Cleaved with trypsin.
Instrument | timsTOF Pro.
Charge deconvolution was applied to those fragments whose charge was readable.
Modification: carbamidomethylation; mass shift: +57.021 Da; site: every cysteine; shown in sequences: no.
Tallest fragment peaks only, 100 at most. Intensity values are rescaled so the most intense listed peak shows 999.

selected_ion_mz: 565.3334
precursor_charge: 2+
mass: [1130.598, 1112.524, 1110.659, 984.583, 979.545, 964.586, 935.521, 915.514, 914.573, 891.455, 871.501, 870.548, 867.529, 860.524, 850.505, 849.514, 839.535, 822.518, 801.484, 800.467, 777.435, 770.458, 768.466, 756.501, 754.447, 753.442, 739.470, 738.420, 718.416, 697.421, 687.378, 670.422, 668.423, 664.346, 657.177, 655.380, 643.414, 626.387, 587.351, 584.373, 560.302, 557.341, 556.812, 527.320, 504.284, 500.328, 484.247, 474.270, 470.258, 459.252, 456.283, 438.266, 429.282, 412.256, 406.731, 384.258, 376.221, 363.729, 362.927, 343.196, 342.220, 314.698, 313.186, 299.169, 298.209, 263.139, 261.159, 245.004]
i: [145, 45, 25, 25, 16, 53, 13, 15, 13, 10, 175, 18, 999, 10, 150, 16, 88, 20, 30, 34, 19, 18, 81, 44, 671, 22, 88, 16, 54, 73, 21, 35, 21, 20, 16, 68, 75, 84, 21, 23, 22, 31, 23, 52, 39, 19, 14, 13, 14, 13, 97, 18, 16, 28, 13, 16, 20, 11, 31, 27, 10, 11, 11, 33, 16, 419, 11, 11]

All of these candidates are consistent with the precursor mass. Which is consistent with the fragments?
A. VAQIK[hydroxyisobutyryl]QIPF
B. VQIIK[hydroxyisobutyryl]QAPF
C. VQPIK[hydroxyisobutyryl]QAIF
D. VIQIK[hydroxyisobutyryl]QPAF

Selected: A, VAQIK[hydroxyisobutyryl]QIPF.

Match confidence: strong, 90%
Fragment assignments: 263.139 [y2+] | 299.169 [b3+] | 313.186 [int(AQI)] | 343.196 [int(K[hydroxyisobutyryl]Q)] | 376.221 [y3+] | 384.258 [a4+] | 412.256 [b4+] | 456.283 [int(QIK[hydroxyisobutyryl])] | 504.284 [y4+] | 527.320 [int(AQIK[hydroxyisobutyryl])] | 626.387 [b5+] | 718.416 [y5+] | 754.447 [b6+] | 839.535 [a7+] | 849.514 [b7-H2O+] | 850.505 [b7-NH3+] | 867.529 [b7+] | 964.586 [b8+]